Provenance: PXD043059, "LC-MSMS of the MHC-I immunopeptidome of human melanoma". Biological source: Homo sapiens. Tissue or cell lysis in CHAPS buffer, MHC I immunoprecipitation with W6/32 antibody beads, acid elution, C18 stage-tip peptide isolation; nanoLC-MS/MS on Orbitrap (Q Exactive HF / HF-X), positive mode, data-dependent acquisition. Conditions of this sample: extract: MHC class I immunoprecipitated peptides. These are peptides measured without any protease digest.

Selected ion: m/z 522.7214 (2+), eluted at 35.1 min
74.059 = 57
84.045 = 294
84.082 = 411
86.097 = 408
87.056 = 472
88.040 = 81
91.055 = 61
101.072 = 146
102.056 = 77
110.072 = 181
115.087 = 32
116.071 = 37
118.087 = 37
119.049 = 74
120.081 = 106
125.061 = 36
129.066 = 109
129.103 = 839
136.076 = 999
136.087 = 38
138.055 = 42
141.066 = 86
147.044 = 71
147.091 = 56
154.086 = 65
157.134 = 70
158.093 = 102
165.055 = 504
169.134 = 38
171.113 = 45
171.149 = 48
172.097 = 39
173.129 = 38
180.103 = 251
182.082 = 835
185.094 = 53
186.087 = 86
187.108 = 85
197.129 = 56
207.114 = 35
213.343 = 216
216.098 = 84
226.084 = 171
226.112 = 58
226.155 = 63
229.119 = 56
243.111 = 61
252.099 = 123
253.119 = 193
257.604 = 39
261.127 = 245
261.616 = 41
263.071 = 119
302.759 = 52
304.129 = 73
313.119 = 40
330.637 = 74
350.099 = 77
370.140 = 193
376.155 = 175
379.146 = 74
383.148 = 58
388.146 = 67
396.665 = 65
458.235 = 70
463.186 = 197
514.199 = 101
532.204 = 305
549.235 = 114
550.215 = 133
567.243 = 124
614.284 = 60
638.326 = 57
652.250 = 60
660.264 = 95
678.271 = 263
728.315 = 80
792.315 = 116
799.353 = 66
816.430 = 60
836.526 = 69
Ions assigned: 182.082 y1 +Y, 253.119 y2 +A, 261.127 b2 +IM[Oxidation], 376.155 b3 +D, 463.186 b4 +S, 550.215 b5 +S, 678.271 b6 +Q, 792.315 b7 +N, 652.250 y6-NH3, 197.129 b2-CH4SO, 532.204 b5-H2O, 660.264 b6-H2O, 799.353 b8-CH4SO, 514.199 prec-NH3^2+, 350.099 int. M[Oxidation]DS, 84.045 imm(Q-NH3), 86.097 imm(L/I), 87.056 imm(N), 88.040 imm(D), 101.072 imm(Q), 136.076 imm(Y)
Leading candidate: IM[Oxidation]DSSQNAY [0.99]
Mods: oxidation on M2 | Explained intensity: 46% | Bonds covered: 7 of 8 | Species: Homo sapiens | Order taken from the database: I1-M2